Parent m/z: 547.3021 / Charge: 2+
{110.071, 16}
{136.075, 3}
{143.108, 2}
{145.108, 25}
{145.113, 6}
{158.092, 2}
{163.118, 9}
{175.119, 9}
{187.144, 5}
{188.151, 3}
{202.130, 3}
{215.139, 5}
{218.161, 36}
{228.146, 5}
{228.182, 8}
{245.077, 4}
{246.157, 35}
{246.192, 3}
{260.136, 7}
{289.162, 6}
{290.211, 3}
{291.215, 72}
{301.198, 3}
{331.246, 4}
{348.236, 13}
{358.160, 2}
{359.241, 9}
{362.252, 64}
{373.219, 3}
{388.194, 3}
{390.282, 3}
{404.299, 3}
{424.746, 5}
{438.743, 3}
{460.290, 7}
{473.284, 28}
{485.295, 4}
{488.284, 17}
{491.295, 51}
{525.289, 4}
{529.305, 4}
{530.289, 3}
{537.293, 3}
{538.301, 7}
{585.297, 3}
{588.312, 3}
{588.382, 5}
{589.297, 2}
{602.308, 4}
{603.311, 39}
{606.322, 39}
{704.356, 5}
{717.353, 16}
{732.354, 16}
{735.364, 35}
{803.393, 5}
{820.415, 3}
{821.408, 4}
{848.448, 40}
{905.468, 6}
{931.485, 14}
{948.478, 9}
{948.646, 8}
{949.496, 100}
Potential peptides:
1) [+144.1021]-TLEDEAK[+144.1021], 0.99
Mods: an iTRAQ 4-plex tag on the N-terminus and an iTRAQ 4-plex tag on K7 | Theoretical neutral mass: 1092.5906 Da | Backbone bonds with an ion: 6 of 6 | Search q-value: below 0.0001 | Protein: Myosin-9 (Myh9, Q8VDD5) | Location: 1175-1181 | Protein's organism: Mus musculus | Measured neutral mass: 1092.590 Da
Assignments: {"y1": 291.22, "y2": 362.25, "y3": 491.30, "y4": 606.32, "y5": 735.36, "y6": 848.45, "b1": 246.16, "b2": 359.24, "b3": 488.28, "b4": 603.31, "b5": 732.35, "b6": 803.39, "y3-H2O": 473.28, "y4-H2O": 588.31, "y4-NH3": 589.30, "y5-H2O": 717.35, "b4-H2O": 585.30, "a1": 218.16, "a2": 331.25, "a3": 460.29, "a5": 704.36, "precursor-H2O²⁺": 538.30, "ED internal": 245.08, "LED internal": 358.16, "intact tag": 145.11}

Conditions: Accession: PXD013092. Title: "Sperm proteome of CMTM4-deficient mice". Sample: Mus musculus. Sample conditions: material: sperm; itraq mix: Cmtm4 knockout and wild type. Proteolysis: trypsin. The instrument was Q Exactive.